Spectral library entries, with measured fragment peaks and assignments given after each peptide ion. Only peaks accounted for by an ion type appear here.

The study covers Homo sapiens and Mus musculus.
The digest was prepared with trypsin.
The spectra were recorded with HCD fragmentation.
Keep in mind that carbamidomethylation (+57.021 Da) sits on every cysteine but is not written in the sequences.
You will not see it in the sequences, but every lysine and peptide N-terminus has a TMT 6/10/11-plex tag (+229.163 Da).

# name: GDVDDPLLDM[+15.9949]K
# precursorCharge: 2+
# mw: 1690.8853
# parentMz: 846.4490
  230.17;64 "tag ion"
  287.19;4 "b(1)"
  376.28;24 "y(1)"
  402.22;32 "b(2)"
  459.31;55 "y(2)-CH4SO"
  501.29;6 "b(3)"
  523.31;8 "y(2)"
  574.34;15 "y(3)-CH4SO"
  616.31;33 "b(4)"
  687.42;13 "y(4)-CH4SO"
  713.33;4 "b(5)-H2O"
  731.34;100 "b(5)"
  814.45;80 "precursor-CH4SO²⁺"
  828.39;6 "b(6)"
  897.56;61 "y(6)-CH4SO"
  941.47;10 "b(7)"
  961.56;8 "y(6)"
  1012.59;6 "y(7)-CH4SO"
  1054.57;7 "b(8)"
  1169.59;18 "b(9)"
Estimated confidence: 99%

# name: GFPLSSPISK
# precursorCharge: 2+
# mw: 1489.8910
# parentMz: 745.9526
  230.17;100 "tag ion"
  259.20;14 "a(1)"
  287.19;59 "b(1)"
  298.17;9 "internal-PLS"
  376.28;44 "y(1)"
  406.26;79 "a(2)"
  434.26;94 "b(2)"
  463.31;49 "y(2)"
  531.31;10 "b(3)"
  616.40;14 "a(4)"
  644.40;17 "b(4)"
  673.44;73 "y(4)"
  703.43;11 "a(5)"
  731.43;24 "b(5)"
  760.47;28 "y(5)"
  790.47;7 "a(6)"
  800.45;9 "b(6)-H2O"
  818.46;24 "b(6)"
  847.51;32 "y(6)"
  1057.64;63 "y(8)"
Estimated confidence: 99%

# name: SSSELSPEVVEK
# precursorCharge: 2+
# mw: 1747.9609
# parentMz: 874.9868
  227.10;14 "internal-PE"
  230.17;100 "tag ion"
  289.21;11 "a(1)"
  314.14;6 "internal-SPE"
  317.20;24 "b(1)"
  326.17;14 "internal-PEV"
  376.28;59 "y(1)"
  404.23;17 "b(2)"
  413.20;5 "internal-SPEV"
  463.27;9 "a(3)"
  491.27;20 "b(3)"
  505.32;45 "y(2)"
  592.32;29 "a(4)"
  602.30;6 "b(4)-H2O"
  604.39;34 "y(3)"
  620.31;90 "b(4)"
  703.46;21 "y(4)"
  705.40;14 "a(5)"
  733.39;57 "b(5)"
  792.43;15 "a(6)"
  802.42;12 "b(6)-H2O"
  820.43;71 "b(6)"
  865.98;18 "precursor-H2O²⁺"
  929.55;63 "y(6)"
  1016.58;30 "y(7)"
  1018.53;8 "a(8)"
  1046.52;32 "b(8)"
  1117.59;6 "a(9)"
  1129.67;12 "y(8)"
  1145.59;19 "b(9)"
  1244.66;11 "b(10)"
  1373.70;7 "b(11)"
  1432.77;6 "y(11)"
Estimated confidence: 99%

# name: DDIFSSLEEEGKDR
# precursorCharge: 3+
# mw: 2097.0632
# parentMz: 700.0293
  175.12;63 "y(1)"
  230.17;100 "tag ion"
  352.72;27 "y(4)²⁺"
  460.22;64 "b(2)"
  481.76;29 "y(6)²⁺"
  573.31;37 "b(3)"
  694.03;23 "precursor-H2O³⁺"
  720.38;23 "b(4)"
  763.39;19 "y(11)²⁺"
  819.93;24 "y(12)²⁺"
  894.44;21 "b(6)"
  962.48;43 "b(13)²⁺"
Estimated confidence: 99%